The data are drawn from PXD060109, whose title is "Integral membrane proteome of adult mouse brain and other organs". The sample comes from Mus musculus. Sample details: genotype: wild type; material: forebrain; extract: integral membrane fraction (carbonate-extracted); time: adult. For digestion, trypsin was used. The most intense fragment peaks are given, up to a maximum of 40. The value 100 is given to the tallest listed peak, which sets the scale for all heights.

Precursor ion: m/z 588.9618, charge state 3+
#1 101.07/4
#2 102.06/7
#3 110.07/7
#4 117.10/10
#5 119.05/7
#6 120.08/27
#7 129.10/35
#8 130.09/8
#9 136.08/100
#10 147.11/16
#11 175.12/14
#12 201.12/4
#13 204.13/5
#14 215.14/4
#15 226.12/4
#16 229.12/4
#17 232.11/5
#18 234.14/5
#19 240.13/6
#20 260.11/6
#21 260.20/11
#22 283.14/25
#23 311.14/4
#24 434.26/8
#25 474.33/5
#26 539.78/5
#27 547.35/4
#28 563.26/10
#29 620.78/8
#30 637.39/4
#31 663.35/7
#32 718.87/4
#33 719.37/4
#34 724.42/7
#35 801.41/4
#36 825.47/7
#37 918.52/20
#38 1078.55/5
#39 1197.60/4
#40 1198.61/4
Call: YFEKDQETSYTIIK, 99%
PTMs: none; Elemental formula: C81H121N17O27; Precursor mass error: +1.0 ppm; Matched intensity: 68%; Neutral mass: 1763.864 Da
What each peak is: {"147.11": "y1", "260.20": "y2", "474.33": "y4", "637.39": "y5", "724.42": "y6", "825.47": "y7", "1197.60": "y10", "663.35": "y11^2", "801.41": "y13^2", "311.14": "b2", "129.10": "y1-H2O", "130.09": "y1-NH3", "718.87": "y12-H2O^2", "719.37": "y12-NH3^2", "283.14": "a2", "215.14": "internal TI", "101.07": "Q immonium", "102.06": "E immonium", "120.08": "F immonium", "136.08": "Y immonium", "1198.61": "y10 iso1"}